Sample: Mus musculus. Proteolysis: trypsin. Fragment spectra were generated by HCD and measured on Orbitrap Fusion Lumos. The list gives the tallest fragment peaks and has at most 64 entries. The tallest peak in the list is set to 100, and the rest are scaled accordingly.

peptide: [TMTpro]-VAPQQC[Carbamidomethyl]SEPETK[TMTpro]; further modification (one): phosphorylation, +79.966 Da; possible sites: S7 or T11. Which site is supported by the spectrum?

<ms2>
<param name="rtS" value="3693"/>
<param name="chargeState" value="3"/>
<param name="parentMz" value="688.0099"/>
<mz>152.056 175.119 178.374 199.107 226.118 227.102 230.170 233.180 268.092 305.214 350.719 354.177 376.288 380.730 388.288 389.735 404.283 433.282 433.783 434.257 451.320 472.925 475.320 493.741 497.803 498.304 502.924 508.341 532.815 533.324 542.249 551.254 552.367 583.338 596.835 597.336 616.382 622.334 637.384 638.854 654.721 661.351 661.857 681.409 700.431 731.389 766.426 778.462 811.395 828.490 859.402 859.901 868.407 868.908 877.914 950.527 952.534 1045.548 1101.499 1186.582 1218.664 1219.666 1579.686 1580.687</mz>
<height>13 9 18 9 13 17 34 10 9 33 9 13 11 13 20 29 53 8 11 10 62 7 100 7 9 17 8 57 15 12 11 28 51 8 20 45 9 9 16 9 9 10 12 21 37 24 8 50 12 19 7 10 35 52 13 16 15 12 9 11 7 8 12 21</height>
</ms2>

The modification is placed on S7, which gives [TMTpro]-VAPQQC[Carbamidomethyl]S[Phospho]EPETK[TMTpro]. When tested against y4++ at 389.735, y2 at 552.367 and y4 at 778.462, the placement at S7 holds and the placement at T11 does not.

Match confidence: 0.99
Peak labels:
451.320	y1
552.367	y2
681.409	y3
778.462	y4
389.735	y4++
404.283	b1
475.320	b2
700.431	b4
828.490	b5
380.730	y4-H2O++
1186.582	b8-H3PO4
376.288	a1
354.177	PQQ internal
305.214	intact tag